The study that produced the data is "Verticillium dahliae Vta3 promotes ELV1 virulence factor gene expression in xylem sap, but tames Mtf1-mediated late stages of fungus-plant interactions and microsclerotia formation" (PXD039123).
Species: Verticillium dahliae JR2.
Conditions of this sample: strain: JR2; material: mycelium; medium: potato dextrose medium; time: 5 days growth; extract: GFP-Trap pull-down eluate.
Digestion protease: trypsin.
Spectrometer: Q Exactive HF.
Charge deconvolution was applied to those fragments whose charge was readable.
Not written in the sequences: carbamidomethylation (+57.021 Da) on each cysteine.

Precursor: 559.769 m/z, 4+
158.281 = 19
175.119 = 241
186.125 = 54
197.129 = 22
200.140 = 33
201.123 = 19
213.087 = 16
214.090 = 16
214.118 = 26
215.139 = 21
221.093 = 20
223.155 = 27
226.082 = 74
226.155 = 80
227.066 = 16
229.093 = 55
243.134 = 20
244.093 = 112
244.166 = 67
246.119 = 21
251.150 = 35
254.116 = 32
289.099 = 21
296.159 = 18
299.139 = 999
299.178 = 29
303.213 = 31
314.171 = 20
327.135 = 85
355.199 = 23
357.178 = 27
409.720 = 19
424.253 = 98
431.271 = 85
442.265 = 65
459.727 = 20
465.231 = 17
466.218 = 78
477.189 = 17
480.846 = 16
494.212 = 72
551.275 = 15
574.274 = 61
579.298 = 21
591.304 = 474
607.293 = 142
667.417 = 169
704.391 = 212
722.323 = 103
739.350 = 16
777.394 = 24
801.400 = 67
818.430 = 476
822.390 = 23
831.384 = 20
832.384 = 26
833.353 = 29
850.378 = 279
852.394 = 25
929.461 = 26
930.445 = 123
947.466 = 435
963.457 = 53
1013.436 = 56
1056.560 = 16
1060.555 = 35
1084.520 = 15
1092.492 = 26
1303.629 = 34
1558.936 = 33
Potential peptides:
  YYGGNQHIDQIENLCQKR (high, 99%)
Cleavages seen: 11 of 17
Annotation:
- 175.119: y(1)
- 215.139: int(IE-CO)
- 221.093: int(YG)
- 223.155: int(HI-CO)
- 229.093: int(GGN)
- 243.134: int(IE)
- 244.093: int(DQ)
- 251.150: int(HI)
- 289.099: int(CQ)
- 296.159: y(4)++
- 299.139: a(2)
- 303.213: y(2)
- 327.135: b(2)
- 357.178: int(IDQ)
- 409.720: y(6)++
- 431.271: y(3)
- 465.231: y(7)-H2O++
- 574.274: y(4)-NH3
- 591.304: y(4)
- 704.391: y(5)
- 777.394: y(12)++
- 801.400: y(6)-NH3
- 818.430: y(6)
- 929.461: y(7)-H2O
- 930.445: y(7)-NH3
- 947.466: y(7)
- 1060.555: y(8)
- 1303.629: y(10)